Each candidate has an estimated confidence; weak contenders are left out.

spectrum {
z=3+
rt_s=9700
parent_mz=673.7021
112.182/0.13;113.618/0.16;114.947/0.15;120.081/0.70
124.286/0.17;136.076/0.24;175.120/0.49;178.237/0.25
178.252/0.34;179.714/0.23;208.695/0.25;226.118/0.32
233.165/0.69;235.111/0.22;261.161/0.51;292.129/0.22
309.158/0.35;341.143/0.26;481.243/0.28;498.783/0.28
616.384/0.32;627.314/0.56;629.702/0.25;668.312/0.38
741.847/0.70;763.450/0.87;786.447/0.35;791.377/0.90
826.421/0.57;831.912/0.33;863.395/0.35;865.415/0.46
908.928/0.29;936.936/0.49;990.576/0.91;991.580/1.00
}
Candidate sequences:
#1 FLVDDPQTINIFNTIIR (prob. 0.90)
PTMs: none
Precursor error: +0.4 ppm
Explained intensity: 37%
Bonds covered: 5 of 16
From protein: Piwi-like protein 1 (prg-1, P90786)
Location: 142-158
Protein's organism: Caenorhabditis elegans
Neutral mass: 2018.084 Da
Residues the ladder does not order: F1-L2, V3-I9, N10-I11, N13-I16
Fragment ions: 120.081 -> immonium F; 175.120 -> y1+; 233.165 -> a2+; 261.161 -> b2+; 616.384 -> y5+; 763.450 -> y6+; 990.576 -> y8+; 991.580 -> y8+ isotope

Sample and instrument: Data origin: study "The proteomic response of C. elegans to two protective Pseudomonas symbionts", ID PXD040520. The sample derives from Caenorhabditis elegans. Experimental condition: material: whole body; genotype: wild type; treatment: Escherichia coli OP50 (control); time: 12 h post L4 (young adult); medium: peptone-free medium plates. Digestion: trypsin. Spectra were recorded on Orbitrap Fusion Lumos using HCD fragmentation.